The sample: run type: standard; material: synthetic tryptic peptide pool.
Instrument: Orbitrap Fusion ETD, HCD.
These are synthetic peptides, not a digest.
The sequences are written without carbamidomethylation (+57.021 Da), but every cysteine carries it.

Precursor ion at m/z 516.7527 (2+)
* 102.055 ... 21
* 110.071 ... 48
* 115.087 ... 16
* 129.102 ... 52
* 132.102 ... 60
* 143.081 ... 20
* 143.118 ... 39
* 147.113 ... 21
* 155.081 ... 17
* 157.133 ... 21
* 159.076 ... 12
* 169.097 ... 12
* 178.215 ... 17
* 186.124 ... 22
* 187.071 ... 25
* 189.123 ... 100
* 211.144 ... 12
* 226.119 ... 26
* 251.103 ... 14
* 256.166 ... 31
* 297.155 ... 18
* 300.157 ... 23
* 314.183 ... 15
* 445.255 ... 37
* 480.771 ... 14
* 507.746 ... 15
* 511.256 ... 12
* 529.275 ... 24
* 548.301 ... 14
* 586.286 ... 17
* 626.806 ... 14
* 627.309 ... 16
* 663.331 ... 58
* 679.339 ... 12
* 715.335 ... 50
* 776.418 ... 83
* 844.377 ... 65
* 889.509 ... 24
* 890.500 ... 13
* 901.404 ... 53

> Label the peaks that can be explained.
102.055 immonium E; 132.102 y1; 159.076 int(AS); 169.097 b2-NH3; 186.124 b2; 187.071 int(GE); 189.123 y2; 226.119 b3-NH3; 297.155 b4-NH3; 300.157 y3-H2O; 314.183 b4; 507.746 precursor-H2O^2; 511.256 b6-H2O; 529.275 b6; 586.286 b7; 715.335 b8; 844.377 b9; 901.404 b10

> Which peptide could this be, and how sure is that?
GKGASQGEEGL - 99%